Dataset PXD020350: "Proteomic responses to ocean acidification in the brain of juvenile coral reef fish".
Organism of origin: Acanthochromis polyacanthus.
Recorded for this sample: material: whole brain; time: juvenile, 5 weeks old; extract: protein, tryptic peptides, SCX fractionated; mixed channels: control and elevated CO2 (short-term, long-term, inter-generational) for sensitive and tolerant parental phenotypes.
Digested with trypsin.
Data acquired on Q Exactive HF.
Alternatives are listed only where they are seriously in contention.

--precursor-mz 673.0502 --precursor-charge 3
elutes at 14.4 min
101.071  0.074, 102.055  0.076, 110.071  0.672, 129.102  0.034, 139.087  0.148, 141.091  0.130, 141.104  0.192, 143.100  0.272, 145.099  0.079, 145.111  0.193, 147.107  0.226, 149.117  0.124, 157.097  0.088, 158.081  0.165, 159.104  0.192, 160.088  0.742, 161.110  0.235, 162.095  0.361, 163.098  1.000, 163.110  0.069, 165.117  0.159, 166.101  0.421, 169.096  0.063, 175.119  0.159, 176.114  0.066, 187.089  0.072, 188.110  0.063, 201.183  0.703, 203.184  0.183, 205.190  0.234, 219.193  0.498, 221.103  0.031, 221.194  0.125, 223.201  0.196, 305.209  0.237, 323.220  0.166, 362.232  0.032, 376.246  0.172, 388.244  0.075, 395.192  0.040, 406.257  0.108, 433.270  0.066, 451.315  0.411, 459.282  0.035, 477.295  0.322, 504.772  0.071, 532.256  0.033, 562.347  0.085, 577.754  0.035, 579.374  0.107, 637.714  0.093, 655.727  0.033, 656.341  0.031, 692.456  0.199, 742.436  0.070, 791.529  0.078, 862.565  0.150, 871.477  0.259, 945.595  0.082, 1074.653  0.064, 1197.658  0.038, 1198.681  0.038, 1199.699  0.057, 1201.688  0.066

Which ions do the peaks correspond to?
110.07 Imm-H
451.32 y1
477.30 b2
871.48 b6
305.21 whole tag
692.46 y3
862.57 y5
406.26 b1
579.37 y2
562.35 y2-NH3
945.60 y6-CH4SO
791.53 y4
102.06 Imm-E
101.07 Imm-Q
504.77 b7++
742.44 b5
395.19 internal PPAE
459.28 b2-H2O

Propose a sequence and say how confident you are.
- (itraq8)-TAPPAEHM(ox)AVLQK(itraq8), near certain

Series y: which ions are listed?
y1, y2, y3, y4 and y5.

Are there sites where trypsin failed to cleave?
No site was missed.